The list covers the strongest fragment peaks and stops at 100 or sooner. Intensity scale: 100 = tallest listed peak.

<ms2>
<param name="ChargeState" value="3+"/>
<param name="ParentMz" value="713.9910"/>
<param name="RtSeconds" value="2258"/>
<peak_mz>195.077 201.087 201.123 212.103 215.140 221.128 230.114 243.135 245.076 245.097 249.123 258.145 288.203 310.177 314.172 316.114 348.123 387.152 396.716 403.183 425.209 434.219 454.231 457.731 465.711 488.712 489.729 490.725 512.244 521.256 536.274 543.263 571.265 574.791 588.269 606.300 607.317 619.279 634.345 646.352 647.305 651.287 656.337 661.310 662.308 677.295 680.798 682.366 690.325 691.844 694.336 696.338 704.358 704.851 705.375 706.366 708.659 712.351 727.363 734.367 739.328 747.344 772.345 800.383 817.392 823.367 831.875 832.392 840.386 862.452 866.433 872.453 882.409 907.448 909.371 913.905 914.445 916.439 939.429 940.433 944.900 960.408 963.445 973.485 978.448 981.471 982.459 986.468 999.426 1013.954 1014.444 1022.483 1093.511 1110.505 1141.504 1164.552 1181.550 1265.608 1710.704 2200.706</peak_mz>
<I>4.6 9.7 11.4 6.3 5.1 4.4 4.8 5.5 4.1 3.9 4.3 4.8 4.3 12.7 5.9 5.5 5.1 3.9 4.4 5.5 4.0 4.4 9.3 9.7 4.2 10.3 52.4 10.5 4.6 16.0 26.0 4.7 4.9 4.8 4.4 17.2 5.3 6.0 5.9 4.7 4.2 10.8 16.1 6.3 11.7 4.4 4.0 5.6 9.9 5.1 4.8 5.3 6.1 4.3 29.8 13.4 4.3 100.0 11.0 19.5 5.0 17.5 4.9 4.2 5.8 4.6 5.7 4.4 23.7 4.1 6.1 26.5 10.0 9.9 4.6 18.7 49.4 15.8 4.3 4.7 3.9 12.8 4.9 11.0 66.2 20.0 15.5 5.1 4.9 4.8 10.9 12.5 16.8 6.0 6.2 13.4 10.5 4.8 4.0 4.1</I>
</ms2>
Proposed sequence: LGE[+14.0157]M[+15.9949]WNNTAADDKQPYEK (prob. 85%)
Share of listed intensity explained: 18% | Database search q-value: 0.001 | Order taken from the database: G2-E3, K13-Q14, P15-K18
Marked peaks:
y2-H2O	258.145
b3	314.172
y6²⁺	396.716
y7²⁺	454.231
y4	536.274
y5-NH3	647.305
y12²⁺	690.325
y13²⁺	747.344
y14-NH3²⁺	831.875
y14²⁺	840.386
y7	907.448
y15²⁺	913.905
y17²⁺	1013.954
y8	1022.483
y9	1093.511
y10	1164.552
y11	1265.608

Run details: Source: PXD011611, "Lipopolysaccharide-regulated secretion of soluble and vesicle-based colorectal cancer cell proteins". This sample is of Homo sapiens origin. Conditions of this sample: health: colorectal cancer. Digest: trypsin. The instrument was Q Exactive, and the fragmentation method was HCD.